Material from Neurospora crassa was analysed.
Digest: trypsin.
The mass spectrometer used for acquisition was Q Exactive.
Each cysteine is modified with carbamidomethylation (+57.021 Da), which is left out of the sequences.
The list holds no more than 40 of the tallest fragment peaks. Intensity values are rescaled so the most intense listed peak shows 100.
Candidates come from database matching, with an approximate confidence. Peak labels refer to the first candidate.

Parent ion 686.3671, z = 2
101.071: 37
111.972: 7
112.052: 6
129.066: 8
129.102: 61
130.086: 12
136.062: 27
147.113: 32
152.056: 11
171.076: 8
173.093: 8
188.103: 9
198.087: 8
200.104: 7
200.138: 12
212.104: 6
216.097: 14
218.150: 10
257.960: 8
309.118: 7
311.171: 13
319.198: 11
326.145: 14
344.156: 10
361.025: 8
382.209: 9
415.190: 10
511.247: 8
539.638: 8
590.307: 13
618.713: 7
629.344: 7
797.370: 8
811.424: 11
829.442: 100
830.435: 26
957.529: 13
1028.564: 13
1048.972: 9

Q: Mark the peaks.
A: 147.113 = y1 | 218.150 = y2 | 319.198 = y3 | 590.307 = y6 | 829.442 = y9 | 957.529 = y10 | 1028.564 = y11 | 629.344 = y13++ | 216.097 = b2 | 344.156 = b3 | 415.190 = b4 | 129.102 = y1-H2O | 130.086 = y1-NH3 | 200.138 = y2-H2O | 811.424 = y9-H2O | 198.087 = b2-H2O | 326.145 = b3-H2O | 188.103 = a2 | 173.093 = int(TA) | 200.104 = int(QA) | 311.171 = int(PAAA) | 382.209 = int(PAAAA) | 511.247 = int(PAAAAE) | 101.071 = immonium Q

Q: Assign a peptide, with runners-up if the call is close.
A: NTQAKPAAAAETAK (prob. 99%)

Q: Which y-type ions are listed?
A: y1, y2, y3, y6, y9, y10, y11 and y13.